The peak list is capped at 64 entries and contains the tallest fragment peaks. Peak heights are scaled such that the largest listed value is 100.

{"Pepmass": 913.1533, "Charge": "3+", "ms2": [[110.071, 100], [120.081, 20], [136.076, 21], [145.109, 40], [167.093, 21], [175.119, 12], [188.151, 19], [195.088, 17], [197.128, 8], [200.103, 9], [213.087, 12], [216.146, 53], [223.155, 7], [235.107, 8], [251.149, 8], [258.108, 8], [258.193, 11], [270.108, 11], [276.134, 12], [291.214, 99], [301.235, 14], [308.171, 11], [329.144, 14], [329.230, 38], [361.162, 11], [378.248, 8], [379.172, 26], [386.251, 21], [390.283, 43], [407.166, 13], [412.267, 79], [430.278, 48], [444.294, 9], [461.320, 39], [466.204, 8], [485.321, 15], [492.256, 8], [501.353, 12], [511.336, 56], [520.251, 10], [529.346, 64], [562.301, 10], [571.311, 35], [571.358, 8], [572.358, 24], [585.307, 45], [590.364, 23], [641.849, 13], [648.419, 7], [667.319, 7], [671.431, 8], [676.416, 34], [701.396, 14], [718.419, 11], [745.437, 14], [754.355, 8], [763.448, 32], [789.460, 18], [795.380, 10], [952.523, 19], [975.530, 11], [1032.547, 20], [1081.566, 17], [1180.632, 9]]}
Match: [iTRAQ4plex]-AITVFSPDGHLFQVEYAQEAVK[iTRAQ4plex]
Posterior probability: 99%
PTMs: an iTRAQ 4-plex tag on the N-terminus and an iTRAQ 4-plex tag on K22
Chemical formula: C121[13C]6H193N29[15N]2O36
Monoisotopic mass: 2736.4367 Da
Backbone bonds with an ion: 19 of 21
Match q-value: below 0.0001
Precursor neutral mass: 2736.438 Da
Fragment matches: 110.07 (imm. H), 291.21 (y1), 412.27 (b3-H2O), 529.35 (b4), 511.34 (b4-H2O), 216.15 (b1), 430.28 (b3), 585.31 (b10++), 390.28 (y2), 145.11 (whole tag), 461.32 (y3), 329.23 (b2), 676.42 (b5), 763.45 (b6), 572.36 (y4-H2O), 590.36 (y4), 167.09 (int(GH-CO)), 136.08 (imm. Y), 1032.55 (b9), 120.08 (imm. F), 188.15 (a1), 952.52 (y7), 789.46 (y6), 1081.57 (y8), 195.09 (int(GH)), 701.40 (y5-NH3), 745.44 (b6-H2O), 301.24 (a2), 329.14 (int(AQE)), 407.17 (int(PDGH)), 641.85 (b11++), 501.35 (a4), 276.13 (int(FQ)), 213.09 (int(PD)), 718.42 (y5), 308.17 (int(GHL)), 975.53 (b8), 270.11 (int(PDG)), 520.25 (int(PDGHL)), 444.29 (y3-NH3), 200.10 (int(AQ)), 1180.63 (y9), 258.11 (int(QE)), 251.15 (int(HL)), 235.11 (int(FS)), 667.32 (int(PDGHLF)), 223.16 (int(HL-CO)), 648.42 (a5)

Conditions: Sample from Mus musculus. Conditions of this sample: material: sperm; itraq mix: Cmtm4 knockout and wild type. Enzyme: trypsin. MS/MS acquired on Q Exactive.